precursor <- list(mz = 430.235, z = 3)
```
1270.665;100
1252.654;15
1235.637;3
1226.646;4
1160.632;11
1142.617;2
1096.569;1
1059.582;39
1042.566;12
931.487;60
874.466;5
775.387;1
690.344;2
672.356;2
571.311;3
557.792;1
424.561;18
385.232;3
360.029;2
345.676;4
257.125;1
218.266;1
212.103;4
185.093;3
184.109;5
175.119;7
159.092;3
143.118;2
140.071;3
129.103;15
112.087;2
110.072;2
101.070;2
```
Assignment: QTKGGQTWARR
Probability correct: 0.99
Molecular formula: C54H89N21O16 | Share of listed intensity explained: 48% | From protein: Sodium/potassium/calcium exchanger 5 (SLC24A5, Q71RS6) | Location: 2-12 | Protein's organism: Homo sapiens | Measured neutral mass: 1287.683 Da
Interpreted peaks: a1 at 101.070; immonium R-NH3 at 112.087; immonium W at 159.092; y1 at 175.119; b2-H2O at 212.103; y3-NH3 at 385.232; precursor-NH3+++ at 424.561; b10++ at 557.792; y4-NH3 at 571.311; y5-NH3 at 672.356; y7 at 874.466; y8 at 931.487; y9 at 1059.582; b10-H2O at 1096.569; y10-H2O at 1142.617; y10 at 1160.632

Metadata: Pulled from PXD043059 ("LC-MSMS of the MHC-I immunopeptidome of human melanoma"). Taxonomy: Homo sapiens. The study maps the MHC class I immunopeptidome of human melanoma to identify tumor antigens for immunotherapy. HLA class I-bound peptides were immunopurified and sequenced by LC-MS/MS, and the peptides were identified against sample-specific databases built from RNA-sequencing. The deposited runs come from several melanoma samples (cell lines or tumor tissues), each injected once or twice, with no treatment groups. The sample: extract: MHC class I immunoprecipitated peptides. Peptides analyzed as is, no protease digest. What were the spectra measured on? orbitrap.